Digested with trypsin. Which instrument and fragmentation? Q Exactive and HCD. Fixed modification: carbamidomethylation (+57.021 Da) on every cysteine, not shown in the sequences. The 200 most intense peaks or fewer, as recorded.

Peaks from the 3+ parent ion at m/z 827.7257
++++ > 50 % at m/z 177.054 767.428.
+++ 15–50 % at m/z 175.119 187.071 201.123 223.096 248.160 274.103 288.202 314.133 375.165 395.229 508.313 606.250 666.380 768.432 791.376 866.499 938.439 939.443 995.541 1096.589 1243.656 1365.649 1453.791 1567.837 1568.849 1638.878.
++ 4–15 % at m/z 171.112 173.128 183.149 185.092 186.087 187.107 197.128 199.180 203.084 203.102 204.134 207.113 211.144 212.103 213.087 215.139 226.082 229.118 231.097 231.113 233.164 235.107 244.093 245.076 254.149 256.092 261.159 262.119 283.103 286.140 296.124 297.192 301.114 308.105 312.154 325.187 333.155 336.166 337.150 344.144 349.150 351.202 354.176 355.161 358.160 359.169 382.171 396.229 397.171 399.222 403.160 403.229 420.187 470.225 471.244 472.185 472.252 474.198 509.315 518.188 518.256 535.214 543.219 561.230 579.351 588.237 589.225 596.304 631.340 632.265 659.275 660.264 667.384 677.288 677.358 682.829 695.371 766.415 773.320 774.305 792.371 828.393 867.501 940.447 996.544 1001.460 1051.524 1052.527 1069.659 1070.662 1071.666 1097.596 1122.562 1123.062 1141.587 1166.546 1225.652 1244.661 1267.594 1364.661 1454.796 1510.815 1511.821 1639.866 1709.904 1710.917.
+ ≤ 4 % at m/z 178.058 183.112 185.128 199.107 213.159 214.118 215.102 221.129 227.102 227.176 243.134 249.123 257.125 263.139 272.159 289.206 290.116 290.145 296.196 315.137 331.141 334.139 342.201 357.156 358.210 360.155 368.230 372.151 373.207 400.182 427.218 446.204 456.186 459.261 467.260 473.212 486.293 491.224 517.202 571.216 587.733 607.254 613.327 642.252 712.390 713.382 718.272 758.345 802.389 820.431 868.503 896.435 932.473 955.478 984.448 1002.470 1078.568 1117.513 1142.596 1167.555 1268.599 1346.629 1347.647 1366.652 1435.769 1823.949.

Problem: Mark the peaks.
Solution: 175.119 y(1) | 288.202 y(2) | 403.229 y(3) | 518.256 y(4) | 631.340 y(5) | 791.376 y(6) | 938.439 y(7) | 1051.524 y(8) | 1166.546 y(9) | 1267.594 y(10) | 1364.661 y(11) | 682.829 y(11)^2+ | 244.093 b(2) | 301.114 b(3) | 400.182 b(4) | 713.382 b(7) | 1117.513 b(11) | 613.327 y(5)-H2O | 1346.629 y(11)-H2O | 226.082 b(2)-H2O | 283.103 b(3)-H2O | 382.171 b(4)-H2O | 596.304 b(6)-H2O | 695.371 b(7)-H2O | 766.415 b(8)-H2O | 254.149 int. TVA-H2O | 272.159 int. TVA | 290.116 int. AMS | 296.124 int. DPT-H2O | 314.133 int. DPT | 344.144 int. IDD | 427.218 int. PTDI | 289.206 y(2) M+1 | 315.137 int. DPT M+1 | 939.443 y(7) M+1 | 940.447 y(7) M+2 | 1052.527 y(8) M+1 | 1167.555 y(9) M+1 | 1268.599 y(10) M+1

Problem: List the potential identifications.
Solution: ENGVLTVAMSDPTDIFCIDDIR
Probability: 0.99